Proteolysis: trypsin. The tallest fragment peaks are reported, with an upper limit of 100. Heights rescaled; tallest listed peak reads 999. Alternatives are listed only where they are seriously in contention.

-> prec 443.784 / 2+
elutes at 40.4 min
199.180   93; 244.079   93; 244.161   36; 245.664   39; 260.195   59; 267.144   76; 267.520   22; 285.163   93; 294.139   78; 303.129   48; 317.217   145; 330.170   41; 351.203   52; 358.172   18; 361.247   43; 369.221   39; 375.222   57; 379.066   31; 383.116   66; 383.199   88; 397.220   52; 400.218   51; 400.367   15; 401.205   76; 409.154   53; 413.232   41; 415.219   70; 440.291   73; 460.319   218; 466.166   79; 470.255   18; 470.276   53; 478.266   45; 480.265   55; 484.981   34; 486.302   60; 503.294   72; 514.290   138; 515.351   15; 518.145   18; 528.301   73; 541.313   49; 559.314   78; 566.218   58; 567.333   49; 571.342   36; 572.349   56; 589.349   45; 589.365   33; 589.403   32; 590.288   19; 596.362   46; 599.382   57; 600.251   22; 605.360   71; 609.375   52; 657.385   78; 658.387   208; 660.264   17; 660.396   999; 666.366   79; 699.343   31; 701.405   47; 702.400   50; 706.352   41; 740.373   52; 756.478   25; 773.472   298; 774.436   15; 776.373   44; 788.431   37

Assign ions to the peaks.
mz,ion
260.195,y2 +LK
361.247,y3 +T
460.319,y4 +V
589.349,y5 +E
660.396,y6 +A
773.472,y7 +L
571.342,y5-H2O
199.180,a2
401.205,internal AEVT

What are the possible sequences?
LLAEVTLK
Match probability: 99%
Also possible: none found

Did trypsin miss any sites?
Zero.

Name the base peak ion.
Identity of m/z 660.396: y6 - the last 6 residues (AEVTLK), charge 1+.

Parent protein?
Phenylalanine--tRNA ligase alpha subunit (FARSA, Q9Y285), residues 164 to 171.

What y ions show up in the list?
y2, y3, y4, y5, y6 and y7.